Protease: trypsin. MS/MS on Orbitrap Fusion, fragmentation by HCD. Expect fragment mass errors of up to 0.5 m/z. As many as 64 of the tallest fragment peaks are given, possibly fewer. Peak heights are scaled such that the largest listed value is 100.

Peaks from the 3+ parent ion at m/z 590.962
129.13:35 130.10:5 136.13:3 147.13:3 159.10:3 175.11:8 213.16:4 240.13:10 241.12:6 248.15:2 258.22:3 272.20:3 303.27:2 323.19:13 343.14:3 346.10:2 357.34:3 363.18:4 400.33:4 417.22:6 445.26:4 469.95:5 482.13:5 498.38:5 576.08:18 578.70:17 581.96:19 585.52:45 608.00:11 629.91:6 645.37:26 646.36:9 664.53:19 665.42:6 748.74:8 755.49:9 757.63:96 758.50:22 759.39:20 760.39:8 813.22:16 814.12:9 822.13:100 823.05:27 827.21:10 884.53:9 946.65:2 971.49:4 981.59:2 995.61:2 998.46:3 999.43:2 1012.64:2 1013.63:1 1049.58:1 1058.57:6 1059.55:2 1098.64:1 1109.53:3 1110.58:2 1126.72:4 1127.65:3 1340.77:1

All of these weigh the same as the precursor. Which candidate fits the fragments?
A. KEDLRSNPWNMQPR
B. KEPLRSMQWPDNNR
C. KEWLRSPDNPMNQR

The answer is KEWLRSPDNPMNQR, option C.

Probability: 0.99
Identified fragments: 159.10 is imm. W, 175.11 is y_1, 240.13 is b_2-H2O, 258.22 is b_2, 303.27 is y_2, 323.19 is y_5^2+, 357.34 is b_5^2+, 417.22 is y_3, 608.00 is y_10^2+, 645.37 is y_5, 646.36 is y_5 isotope, 664.53 is y_11^2+, 757.63 is y_12^2+, 813.22 is y_13-H2O^2+ or y_13-NH3^2+, 822.13 is y_13^2+, 971.49 is y_8, 1012.64 is b_8, 1013.63 is b_8 isotope, 1058.57 is y_9, 1059.55 is y_9 isotope, 1109.53 is b_9-NH3, 1110.58 is b_9-NH3 isotope, 1126.72 is b_9, 1127.65 is b_9 isotope